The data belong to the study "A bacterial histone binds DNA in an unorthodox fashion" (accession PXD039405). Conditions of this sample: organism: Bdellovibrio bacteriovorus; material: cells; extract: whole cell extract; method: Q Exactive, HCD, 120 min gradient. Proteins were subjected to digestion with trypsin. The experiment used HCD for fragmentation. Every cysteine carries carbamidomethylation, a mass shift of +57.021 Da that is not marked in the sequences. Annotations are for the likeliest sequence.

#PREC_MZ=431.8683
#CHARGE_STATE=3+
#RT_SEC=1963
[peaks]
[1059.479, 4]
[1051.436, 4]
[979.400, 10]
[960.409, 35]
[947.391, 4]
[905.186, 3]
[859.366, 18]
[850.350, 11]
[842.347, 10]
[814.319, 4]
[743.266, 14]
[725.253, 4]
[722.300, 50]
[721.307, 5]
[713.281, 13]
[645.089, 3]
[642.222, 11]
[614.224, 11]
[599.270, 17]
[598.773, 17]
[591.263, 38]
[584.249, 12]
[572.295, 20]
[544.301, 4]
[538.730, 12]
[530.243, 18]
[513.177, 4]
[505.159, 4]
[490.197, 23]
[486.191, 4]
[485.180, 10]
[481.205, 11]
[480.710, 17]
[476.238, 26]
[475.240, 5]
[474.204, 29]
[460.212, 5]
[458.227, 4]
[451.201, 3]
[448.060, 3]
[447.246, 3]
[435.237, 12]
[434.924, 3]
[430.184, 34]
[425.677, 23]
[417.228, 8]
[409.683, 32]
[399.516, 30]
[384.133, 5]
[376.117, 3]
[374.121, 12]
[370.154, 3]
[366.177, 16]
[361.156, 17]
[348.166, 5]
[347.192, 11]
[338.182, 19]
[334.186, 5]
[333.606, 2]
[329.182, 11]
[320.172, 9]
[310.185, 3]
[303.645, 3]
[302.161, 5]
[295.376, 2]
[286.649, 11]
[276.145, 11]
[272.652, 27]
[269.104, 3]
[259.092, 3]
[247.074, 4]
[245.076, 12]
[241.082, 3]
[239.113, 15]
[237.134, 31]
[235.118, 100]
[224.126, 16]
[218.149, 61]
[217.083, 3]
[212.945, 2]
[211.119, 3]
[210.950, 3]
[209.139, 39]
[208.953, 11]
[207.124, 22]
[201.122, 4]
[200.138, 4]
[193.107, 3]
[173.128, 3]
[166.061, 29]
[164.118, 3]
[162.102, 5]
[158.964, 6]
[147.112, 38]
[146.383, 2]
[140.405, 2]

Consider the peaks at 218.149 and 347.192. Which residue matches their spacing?
The interval measures 129.043 and matches glutamate (E), residue mass 129.043.

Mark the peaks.
y1+: 147.112
y2+: 218.149
y3+: 347.192
y4+: 476.238
y5+: 591.263
y6+: 722.300
y7+: 859.366
y7++: 430.184
y8+: 960.409
y8++: 480.710
y9+: 1059.479
y9++: 530.243
y10++: 598.773
y10+++: 399.516
b2+: 235.118
b3+: 334.186
b4+: 435.237
b5+: 572.295
b5++: 286.649
b7++: 409.683
b8+: 947.391
b8++: 474.204
b9++: 538.730
y2-H2O+: 200.138
y2-NH3+: 201.122
y3-H2O+: 329.182
y4-H2O+: 458.227
y7-NH3+: 842.347
b4-H2O+: 417.228
a2+: 207.124
a5+: 544.301
int HV-CO: 209.139
int TH-CO: 211.119
int DE-CO: 217.083
int HV: 237.134
int TH: 239.113
int EE-H2O: 241.082
int DE: 245.076
int MD: 247.074
int EE: 259.092
int HM: 269.104
int HVT-H2O: 320.172
int HVT: 338.182
int THM: 370.154
int DEE: 374.121
int MDE: 376.117
int HMD: 384.133
int HVTH: 475.240
int THMD: 485.180
int MDEE: 505.159
int HMDE: 513.177
y10++ isotope: 599.270

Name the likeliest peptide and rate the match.
PHVTHMDEEAK
Chance of being right: 0.99